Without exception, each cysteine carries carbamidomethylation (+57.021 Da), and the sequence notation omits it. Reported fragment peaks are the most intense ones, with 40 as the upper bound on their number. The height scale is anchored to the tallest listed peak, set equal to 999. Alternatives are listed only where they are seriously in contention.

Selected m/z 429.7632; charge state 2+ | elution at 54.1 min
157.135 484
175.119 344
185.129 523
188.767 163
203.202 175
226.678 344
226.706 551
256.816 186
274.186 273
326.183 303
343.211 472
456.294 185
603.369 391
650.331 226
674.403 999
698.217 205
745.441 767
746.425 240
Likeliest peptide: IAAFLPAR
Reliability: confident
Modified residues: none
Elemental formula: C41H67N11O9
Calculated monoisotopic mass: 857.5123 Da
Mass error: -0.6 ppm
Bond coverage: 6 of 7
Protein: Trinucleotide repeat-containing gene 18 protein (TNRC18, O15417)
Position in protein: 2778-2785
Organism: Homo sapiens
Measured neutral mass: 857.512 Da
Assignments:
157.135 484 a2+
175.119 344 y1+
185.129 523 b2+
188.767 163 unknown
203.202 175 unknown
226.678 344 unknown
226.706 551 unknown
256.816 186 unknown
274.186 273 unknown
326.183 303 y3-NH3+
343.211 472 y3+
456.294 185 y4+
603.369 391 y5+
650.331 226 unknown
674.403 999 y6+
698.217 205 unknown
745.441 767 y7+
746.425 240 unknown

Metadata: The sample under study is from Homo sapiens. Digestion protease: trypsin. Instrument: Orbitrap Exploris 480, HCD.